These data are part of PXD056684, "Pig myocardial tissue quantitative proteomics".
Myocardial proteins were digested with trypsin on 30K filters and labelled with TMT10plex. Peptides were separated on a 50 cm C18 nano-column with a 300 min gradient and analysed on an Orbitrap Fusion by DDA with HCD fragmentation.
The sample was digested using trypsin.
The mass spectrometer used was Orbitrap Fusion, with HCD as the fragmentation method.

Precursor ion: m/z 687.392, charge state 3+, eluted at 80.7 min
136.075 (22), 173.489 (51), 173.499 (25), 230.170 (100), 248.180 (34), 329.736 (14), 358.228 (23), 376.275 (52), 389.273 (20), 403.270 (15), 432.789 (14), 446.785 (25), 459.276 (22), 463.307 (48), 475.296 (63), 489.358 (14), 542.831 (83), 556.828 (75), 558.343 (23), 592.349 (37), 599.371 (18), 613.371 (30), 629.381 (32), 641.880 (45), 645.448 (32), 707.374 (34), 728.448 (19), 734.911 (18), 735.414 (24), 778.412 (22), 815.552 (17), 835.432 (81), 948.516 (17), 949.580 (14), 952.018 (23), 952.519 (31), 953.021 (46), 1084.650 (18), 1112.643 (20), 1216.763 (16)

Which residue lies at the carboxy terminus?
K, lysine.

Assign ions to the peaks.
376.275,y1
463.307,y2
592.349,y3
707.374,y4
778.412,y5
835.432,y6
948.516,y7
329.736,b2(2+)
403.270,b3(2+)
446.785,b4(2+)
949.580,b5
475.296,b5(2+)
1112.643,b6
556.828,b6(2+)
613.371,b7(2+)
641.880,b8(2+)
734.911,b10(2+)
1084.650,a6
136.075,imm Y
230.170,intact tag
735.414,b10(2+) 13C

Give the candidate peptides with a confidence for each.
(+229.16)-K(+229.16)AFSGYLGADESK(+229.16) (prob. 0.99)

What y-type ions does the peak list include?
y1, y2, y3, y4, y5, y6 and y7.